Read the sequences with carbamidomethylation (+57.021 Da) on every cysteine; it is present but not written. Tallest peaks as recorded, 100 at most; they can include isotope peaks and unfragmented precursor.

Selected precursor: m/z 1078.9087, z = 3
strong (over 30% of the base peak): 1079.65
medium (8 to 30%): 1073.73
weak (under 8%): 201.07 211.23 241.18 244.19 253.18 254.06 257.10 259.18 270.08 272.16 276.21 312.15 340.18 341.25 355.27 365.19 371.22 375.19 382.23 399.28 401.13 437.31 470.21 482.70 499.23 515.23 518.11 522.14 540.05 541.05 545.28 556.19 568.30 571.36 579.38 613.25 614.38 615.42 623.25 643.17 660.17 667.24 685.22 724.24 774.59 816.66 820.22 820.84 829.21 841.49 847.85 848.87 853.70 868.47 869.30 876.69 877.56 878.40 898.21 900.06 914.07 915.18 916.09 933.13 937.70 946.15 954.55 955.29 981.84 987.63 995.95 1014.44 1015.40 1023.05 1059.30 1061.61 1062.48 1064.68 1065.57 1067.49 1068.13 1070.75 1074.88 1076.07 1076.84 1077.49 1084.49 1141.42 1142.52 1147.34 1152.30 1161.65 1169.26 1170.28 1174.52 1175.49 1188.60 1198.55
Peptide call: IREVDALTGEILGDRDHVAIFPASHFVTR
Estimated confidence: 0.99
Modified residues: none
Formula: C144H228N42O43
Backbone bonds with an ion: 10 of 28
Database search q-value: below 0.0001
Protein's organism: Bacillus subtilis
Observed mass: 3233.704 Da
Interpreted peaks: b2-17 (253.18), b2 (270.08), y2 (276.21), a3 (371.22), y3 (375.19), y4 (522.14), b5 (613.25), b5 13C (614.38), b16(2+) (877.56), b17(2+) (946.15), y9 (1061.61), y9 13C (1062.48), b10 (1084.49), y10 (1174.52), y10 13C (1175.49)

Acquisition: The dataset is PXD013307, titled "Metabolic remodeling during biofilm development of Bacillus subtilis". Organism(s): Bacillus subtilis subsp. subtilis NCIB 3610 = ATCC 6051 = DSM 10. Digestion protease: trypsin. Tandem mass spectra were obtained by HCD. Fragment m/z values are accurate only to about 0.5.